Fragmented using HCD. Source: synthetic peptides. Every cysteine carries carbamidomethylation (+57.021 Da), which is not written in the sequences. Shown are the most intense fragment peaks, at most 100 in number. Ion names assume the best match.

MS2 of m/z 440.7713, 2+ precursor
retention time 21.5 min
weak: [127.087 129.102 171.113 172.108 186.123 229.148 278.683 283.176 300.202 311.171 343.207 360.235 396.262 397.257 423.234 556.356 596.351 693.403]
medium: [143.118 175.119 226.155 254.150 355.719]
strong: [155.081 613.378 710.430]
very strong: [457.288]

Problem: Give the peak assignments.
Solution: y1 (175.119) | y3 (360.235) | y4 (457.288) | y4++ (229.148) | y5 (556.356) | y5++ (278.683) | y6 (613.378) | y7 (710.430) | y7++ (355.719) | b2 (171.113) | y3-NH3 (343.207) | y6-NH3 (596.351) | y7-NH3 (693.403) | a2 (143.118) | internal PG-CO (127.087) | internal PG (155.081) | internal GK (186.123) | internal PGV (254.150) | internal PGK (283.176) | internal GVPG (311.171)

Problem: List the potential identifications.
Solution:
* GLPGVPGKR (prob. 99%)

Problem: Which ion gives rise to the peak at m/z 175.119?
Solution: The peak at m/z 175.119 belongs to y1, i.e. the last residue (R), charge 1+.